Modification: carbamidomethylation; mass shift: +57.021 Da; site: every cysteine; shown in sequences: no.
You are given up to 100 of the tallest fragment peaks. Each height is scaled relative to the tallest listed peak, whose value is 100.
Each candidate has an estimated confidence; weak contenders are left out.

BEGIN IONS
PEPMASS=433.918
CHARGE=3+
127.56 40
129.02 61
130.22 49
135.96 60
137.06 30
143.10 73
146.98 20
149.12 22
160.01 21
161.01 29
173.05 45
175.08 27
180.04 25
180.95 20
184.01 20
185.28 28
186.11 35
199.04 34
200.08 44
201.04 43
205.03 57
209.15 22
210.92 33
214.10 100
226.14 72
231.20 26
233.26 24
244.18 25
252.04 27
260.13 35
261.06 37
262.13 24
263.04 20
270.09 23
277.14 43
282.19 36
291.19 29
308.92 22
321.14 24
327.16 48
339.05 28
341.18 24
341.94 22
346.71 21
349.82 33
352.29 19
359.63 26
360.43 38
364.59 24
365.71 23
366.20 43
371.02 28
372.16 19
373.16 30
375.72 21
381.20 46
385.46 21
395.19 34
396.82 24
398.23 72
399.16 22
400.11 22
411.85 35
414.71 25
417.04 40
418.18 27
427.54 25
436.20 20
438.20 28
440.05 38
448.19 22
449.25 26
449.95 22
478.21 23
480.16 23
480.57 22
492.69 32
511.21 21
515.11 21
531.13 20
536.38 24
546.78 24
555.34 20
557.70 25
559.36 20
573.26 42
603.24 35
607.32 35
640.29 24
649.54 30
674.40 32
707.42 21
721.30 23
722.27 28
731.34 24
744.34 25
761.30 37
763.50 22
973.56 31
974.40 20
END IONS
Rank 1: VNLVISYLHNK
How sure: 99%
Modifications: none | Monoisotopic mass: 1298.7347 Da | Source protein: Peptidase C14, caspase catalytic subunit p20 (Tery_2760, Q110Y1) | Residues: 54-64 | Order taken from the database: V1-N2, V4-I5
Marked peaks:
y1 146.98
y2 261.06
y3 398.23
y4 511.21
y5 674.40
y6 761.30
y6 2+ 381.20
y8 973.56
b2 214.10
b3 327.16
b5 2+ 270.09
b7 2+ 395.19
y1-H2O 129.02
a2 186.11
imm Y 135.96
y3 M+1 399.16
y8 M+1 974.40

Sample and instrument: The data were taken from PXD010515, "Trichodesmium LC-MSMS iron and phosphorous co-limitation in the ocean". Sample species: Trichodesmium erythraeum IMS101. Experimental condition: strain: IMS101. Digestion protease: trypsin. These spectra were measured on Orbitrap Fusion. Fragments were measured at unit resolution, so match them within 0.5 m/z.